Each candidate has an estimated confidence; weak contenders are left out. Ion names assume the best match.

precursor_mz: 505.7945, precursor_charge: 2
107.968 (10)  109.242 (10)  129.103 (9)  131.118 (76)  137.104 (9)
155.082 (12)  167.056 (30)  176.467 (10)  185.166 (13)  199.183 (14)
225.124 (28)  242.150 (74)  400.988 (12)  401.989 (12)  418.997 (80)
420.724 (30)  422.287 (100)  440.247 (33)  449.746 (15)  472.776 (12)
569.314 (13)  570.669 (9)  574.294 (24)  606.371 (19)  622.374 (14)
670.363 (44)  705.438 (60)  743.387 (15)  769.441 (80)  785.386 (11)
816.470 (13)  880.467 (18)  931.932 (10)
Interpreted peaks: 155.082 = PG internal, 225.124 = b2-NH3+, 242.150 = b2+, 422.287 = y4+, 440.247 = y8-H2O++, 569.314 = y5+, 606.371 = y6-CH4SO+, 670.363 = y6+, 705.438 = y7-CH4SO+, 743.387 = b7+, 769.441 = y7+, 880.467 = y8-NH3+
Possible peptides:
- LQVTM[+15.9949]PGIK[+8.0142]	high
Chemical formula: C38[13C]6H79N9[15N]2O13S
Mass error: +2.3 ppm
Share of listed intensity explained: 54%
Cleavages seen: 5 of 8
Protein match: Neuroblast differentiation-associated protein AHNAK (AHNAK, Q09666)
Protein positions: 244-252

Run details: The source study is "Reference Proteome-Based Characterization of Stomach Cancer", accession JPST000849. Species: Homo sapiens. Sample conditions: strain: MKN-45; material: cells; health: stomach cancer; fraction: fraction 7. Proteins were proteolysed with trypsin. Fragmentation by HCD; spectra measured on Q Exactive.